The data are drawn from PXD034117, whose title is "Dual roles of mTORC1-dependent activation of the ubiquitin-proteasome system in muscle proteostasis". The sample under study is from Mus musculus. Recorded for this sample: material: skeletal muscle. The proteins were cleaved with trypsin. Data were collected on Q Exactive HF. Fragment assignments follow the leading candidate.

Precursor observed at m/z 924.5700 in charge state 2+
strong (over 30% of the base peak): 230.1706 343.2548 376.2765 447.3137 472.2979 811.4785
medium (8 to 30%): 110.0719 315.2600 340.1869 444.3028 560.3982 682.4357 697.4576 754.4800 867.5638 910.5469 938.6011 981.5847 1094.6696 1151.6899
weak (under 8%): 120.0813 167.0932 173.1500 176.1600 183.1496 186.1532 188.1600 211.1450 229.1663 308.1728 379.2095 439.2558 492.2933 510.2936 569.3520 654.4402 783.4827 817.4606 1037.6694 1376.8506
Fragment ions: 376.2765 is y1 +K[+229.1629], 447.3137 is y2 +A, 560.3982 is y3 +L, 697.4576 is y4 +H, 754.4800 is y5 +G, 867.5638 is y6 +L, 938.6011 is y7 +A, 1037.6694 is y8 +V, 1376.8506 is y11 +PLE, 343.2548 is b1 +[+229.1629]-I, 472.2979 is b2 +E, 569.3520 is b3 +P, 682.4357 is b4 +L, 811.4785 is b5 +E, 910.5469 is b6 +V, 981.5847 is b7 +A, 1094.6696 is b8 +L, 1151.6899 is b9 +G, 315.2600 is a1, 444.3028 is a2, 654.4402 is a4, 783.4827 is a5, 183.1496 is int PL-CO, 211.1450 is int PL, 308.1728 is int LGH, 340.1869 is int EPL, 379.2095 is int ALGH, 439.2558 is int PLEV, 510.2936 is int PLEVA, 110.0719 is imm H, 230.1706 is tag ion
Candidate: [+229.1629]-IEPLEVALGHLAK[+229.1629]
Assignment confidence: 90%
Formula: C80[13C]8H148N18[15N]2O22
Calculated monoisotopic mass: 1847.1286 Da
Matched intensity: 92%
Bond coverage: 12 of 12
Protein match: Titin (Ttn, A2ASS6)
Position in protein: 4350-4362
Order not shown by the fragments: none